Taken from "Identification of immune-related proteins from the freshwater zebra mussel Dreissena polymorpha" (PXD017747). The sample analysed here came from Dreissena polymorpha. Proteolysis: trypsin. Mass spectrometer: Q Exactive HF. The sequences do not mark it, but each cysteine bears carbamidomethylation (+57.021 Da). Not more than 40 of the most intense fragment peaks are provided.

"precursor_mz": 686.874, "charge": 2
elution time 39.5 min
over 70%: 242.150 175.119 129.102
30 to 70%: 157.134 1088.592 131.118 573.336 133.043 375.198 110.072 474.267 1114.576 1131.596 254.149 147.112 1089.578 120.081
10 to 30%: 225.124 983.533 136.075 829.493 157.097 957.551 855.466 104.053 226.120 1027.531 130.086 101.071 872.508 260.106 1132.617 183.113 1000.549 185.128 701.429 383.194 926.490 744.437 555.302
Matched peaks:
- 101.071: immonium Q
- 104.053: immonium M
- 175.119: y1
- 225.124: b2-NH3
- 242.150: b2
- 260.106: int(QM)
- 375.198: y3
- 474.267: y4
- 573.336: y5
- 744.437: y6
- 855.466: y7-NH3
- 983.533: y8-NH3
- 1000.549: y8
- 1114.576: y9-NH3
- 1131.596: y9
Best candidate: IQMQQK(carb)VVAER - 0.90
Formula: C57H101N19O18S; Calculated mass: 1371.7293 Da; Bond coverage: 7 of 10; Protein: Uncharacterized protein (DPMN_013757, A0A9D4S3Y4); Residues: 500-510; Neutral mass: 1371.733 Da